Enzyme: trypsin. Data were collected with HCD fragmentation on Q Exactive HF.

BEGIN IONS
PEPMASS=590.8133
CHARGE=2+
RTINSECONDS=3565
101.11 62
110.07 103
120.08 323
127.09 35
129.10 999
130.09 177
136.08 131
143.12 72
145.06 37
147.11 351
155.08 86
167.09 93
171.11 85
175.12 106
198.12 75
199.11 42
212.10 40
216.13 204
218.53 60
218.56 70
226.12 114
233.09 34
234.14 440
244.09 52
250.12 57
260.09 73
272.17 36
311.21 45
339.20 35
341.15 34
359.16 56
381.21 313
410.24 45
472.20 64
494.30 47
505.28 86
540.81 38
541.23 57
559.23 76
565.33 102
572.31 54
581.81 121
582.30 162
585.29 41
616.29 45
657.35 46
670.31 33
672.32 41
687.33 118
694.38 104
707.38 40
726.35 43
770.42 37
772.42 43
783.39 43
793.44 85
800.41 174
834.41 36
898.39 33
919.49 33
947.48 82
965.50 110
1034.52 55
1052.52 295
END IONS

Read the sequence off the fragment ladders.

Charge 2+ and m/z 590.8133 put the neutral mass of the precursor at 1179.612 Da.

Reading from the C-terminal end, the y series starts at water plus a proton (19.018):
y1 147.11: +128.09 = K
y2 234.14: +87.03 = S
y3 381.21: +147.07 = F
y4 494.30: +113.09 = L/I
y5 565.33: +71.03 = A
y6 694.38: +129.05 = E
y7 793.44: +99.06 = V
y8 965.50: +172.06 = D(+57.02)
y9 1052.52: +87.02 = S
Gap from the last y ion to MH+: 128.10 = K

b series read N-terminus first; origin at a proton (1.007):
b2 216.13: +215.12 = a gap that fits K + S (order open)
b 616.29: +400.16 = a gap of unknown composition
b 687.33: +71.04 = A
b 800.41: +113.08 = L/I
b 947.48: +147.07 = F
b 1034.52: +87.04 = S
Taking water and the last b ion from MH+ leaves 128.09 = K

The matching peptide is KSD(+57.02)VEAIFSK; 1179.614 Da is its calculated mass. Telling L from I takes more than these masses.

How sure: high, 90%
Interpreted peaks: y1-H2O+ at 129.10 | y2+ at 234.14 | y1+ at 147.11 | imm F at 120.08 | y3+ at 381.21 | y9+ at 1052.52 | b2+ at 216.13 | y1-NH3+ at 130.09 | b7+ at 800.41 | precursor-NH3++ at 582.30 | precursor-H2O++ at 581.81 | b6+ at 687.33 | y8+ at 965.50 | y6+ at 694.38 | y5+ at 565.33 | y7+ at 793.44 | b8+ at 947.48 | b2-H2O+ at 198.12 | SD(+57.02) internal at 260.09 | D(+57.02)VEA internal at 472.20 | a1+ at 101.11 | SD(+57.02)V internal at 359.16 | b9+ at 1034.52 | y4+ at 494.30 | b5+ at 616.29 | a7+ at 772.42 | b7-NH3+ at 783.39 | b2-NH3+ at 199.11 | SD(+57.02)V-H2O internal at 341.15 | a8+ at 919.49 | b6-NH3+ at 670.31